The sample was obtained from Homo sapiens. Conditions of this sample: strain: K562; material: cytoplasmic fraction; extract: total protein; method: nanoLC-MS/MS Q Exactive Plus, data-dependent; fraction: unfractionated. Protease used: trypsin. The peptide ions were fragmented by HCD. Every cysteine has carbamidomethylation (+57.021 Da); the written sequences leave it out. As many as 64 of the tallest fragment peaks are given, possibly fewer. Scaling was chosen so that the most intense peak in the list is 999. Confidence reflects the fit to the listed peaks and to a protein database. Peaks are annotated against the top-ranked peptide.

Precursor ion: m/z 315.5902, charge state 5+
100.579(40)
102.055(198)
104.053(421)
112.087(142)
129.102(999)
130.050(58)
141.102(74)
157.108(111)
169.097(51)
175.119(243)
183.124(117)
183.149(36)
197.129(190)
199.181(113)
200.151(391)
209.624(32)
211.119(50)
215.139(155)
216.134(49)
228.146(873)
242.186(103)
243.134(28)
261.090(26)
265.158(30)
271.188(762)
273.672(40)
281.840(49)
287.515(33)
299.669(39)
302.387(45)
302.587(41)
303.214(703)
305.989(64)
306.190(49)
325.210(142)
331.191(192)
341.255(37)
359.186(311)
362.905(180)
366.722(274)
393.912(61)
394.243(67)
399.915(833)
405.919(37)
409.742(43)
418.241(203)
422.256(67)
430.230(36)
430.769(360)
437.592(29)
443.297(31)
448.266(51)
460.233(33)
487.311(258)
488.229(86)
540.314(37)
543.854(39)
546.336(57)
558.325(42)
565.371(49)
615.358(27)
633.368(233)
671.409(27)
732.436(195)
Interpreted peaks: y1 +R = 175.119, y2 +K = 303.214, y3 +D = 418.241, y3(2+) = 209.624, y4 +K = 546.336, y4(2+) = 273.672, y5 +S = 633.368, y6 +V = 732.436, y6(2+) = 366.722, y7(2+) +K = 430.769, y7(3+) = 287.515, y8(2+) +L = 487.311, y8(3+) = 325.210, y9(2+) +L = 543.854, y9(3+) = 362.905, y10(3+) +E = 405.919, b2 +RA = 228.146, b3 +M = 359.186, b4 +E = 488.229, y1-H2O = 157.108, y4-NH3(2+) = 265.158, y5-H2O = 615.358, y7-NH3(2+) = 422.256, b2-NH3 = 211.119, a2 = 200.151, a3 = 331.191, a4 = 460.233, internal EL-CO = 215.139, internal SK = 216.134, internal LK = 242.186, internal EL = 243.134, internal ME = 261.090, internal LKV = 341.255, internal VSKD = 430.230, internal KVSK = 443.297, immonium E = 102.055, immonium M = 104.053, immonium R-NH3 = 112.087
Top candidate: RAMELLKVSKDKR
Posterior probability: 99%
Mods: none
Molecular formula: C67H124N22O19S
Theoretical neutral mass: 1572.9134 Da
Mass error: +0.8 ppm
Bonds covered: 11 of 12
Protein match: Large ribosomal subunit protein eL36 (RPL36, Q9Y3U8)
Location: 56-68
Species: Homo sapiens
Observed mass: 1572.915 Da